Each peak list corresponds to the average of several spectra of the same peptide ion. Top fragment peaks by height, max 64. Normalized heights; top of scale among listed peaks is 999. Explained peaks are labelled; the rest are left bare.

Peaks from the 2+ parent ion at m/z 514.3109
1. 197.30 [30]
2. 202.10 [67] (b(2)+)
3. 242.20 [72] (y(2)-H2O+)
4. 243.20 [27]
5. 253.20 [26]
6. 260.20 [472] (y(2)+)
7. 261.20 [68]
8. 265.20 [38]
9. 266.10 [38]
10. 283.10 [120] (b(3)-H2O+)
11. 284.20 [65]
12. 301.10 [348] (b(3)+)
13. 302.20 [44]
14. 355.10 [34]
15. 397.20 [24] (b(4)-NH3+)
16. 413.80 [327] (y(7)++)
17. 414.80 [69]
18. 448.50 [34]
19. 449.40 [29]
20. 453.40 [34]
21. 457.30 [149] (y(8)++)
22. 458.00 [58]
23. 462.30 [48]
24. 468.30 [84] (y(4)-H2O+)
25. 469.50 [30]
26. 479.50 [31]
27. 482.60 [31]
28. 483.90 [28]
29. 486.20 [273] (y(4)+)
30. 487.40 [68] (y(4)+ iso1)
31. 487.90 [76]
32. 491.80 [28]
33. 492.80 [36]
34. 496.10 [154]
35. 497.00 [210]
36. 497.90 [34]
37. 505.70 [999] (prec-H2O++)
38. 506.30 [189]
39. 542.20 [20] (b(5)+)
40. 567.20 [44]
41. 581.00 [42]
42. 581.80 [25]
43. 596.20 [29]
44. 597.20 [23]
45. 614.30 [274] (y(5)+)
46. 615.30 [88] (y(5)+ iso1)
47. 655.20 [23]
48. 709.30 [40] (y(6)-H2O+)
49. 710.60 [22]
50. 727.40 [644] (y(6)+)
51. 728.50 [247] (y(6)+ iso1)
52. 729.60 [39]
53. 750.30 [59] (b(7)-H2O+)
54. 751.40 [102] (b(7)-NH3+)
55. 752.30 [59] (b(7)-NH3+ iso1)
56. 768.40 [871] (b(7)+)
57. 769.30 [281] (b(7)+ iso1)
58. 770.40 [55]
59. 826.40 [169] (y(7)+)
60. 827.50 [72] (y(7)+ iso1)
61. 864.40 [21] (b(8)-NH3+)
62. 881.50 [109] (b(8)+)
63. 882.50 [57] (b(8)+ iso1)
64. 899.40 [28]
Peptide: NSVLKPEIK
How sure: confident, 99%
Mods: none
Bond coverage: 7 of 8
Protein: Aerobic glycerol-3-phosphate dehydrogenase (glpD, P13035)
Order not shown by the fragments: P6-E7

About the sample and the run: Biological source: Escherichia coli. Fragmentation method: CID. Fragment masses are of low resolution, good to about 0.5 m/z.